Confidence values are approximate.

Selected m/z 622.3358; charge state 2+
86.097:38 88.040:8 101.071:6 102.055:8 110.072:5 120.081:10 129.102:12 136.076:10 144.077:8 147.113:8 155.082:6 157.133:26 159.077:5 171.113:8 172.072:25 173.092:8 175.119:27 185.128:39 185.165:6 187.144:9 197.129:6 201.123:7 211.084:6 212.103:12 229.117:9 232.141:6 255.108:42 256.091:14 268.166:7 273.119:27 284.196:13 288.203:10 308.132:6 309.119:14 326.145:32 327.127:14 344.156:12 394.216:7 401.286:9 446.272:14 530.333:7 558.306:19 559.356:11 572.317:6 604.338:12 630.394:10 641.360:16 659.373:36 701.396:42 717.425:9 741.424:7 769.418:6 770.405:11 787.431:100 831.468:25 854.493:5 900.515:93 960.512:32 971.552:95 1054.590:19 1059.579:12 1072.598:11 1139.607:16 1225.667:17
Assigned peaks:
787.431 → y6
971.552 → y8
900.515 → y7
255.108 → b3-H2O
185.128 → internal-AL
86.097 → imm(L/I)
659.373 → y5
326.145 → b4-H2O
175.119 → y1
273.119 → b3
157.133 → internal-AL-CO
172.072 → b2
1054.590 → y9-H2O
641.360 → y5-H2O
327.127 → b4-NH3
256.091 → b3-NH3
344.156 → b4
770.405 → y6-NH3
1072.598 → y9
288.203 → y2
401.286 → y3
144.077 → a2
173.092 → internal-TA
102.055 → imm(E)
530.333 → y4
394.216 → y6 2+
155.082 → internal-TA-H2O
769.418 → y6-H2O
101.071 → imm(Q)
159.077 → internal-GT
Peptide: NGTALQT[Formyl]ELIR
Confidence: 0.90
PTMs: formylation on T7
Elemental formula: C52H90N16O19
Precursor mass error: +0.2 ppm
Matched intensity: 65%
Bonds covered: 9 of 10
Stretches of unproven order: N1-G2

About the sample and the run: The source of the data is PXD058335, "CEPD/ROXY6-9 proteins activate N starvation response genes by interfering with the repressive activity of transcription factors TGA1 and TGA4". The sample was taken from Arabidopsis thaliana. The proteins underwent trypsin digestion. These spectra were measured on Q Exactive HF. Note that fragments of known charge are reported as if singly charged.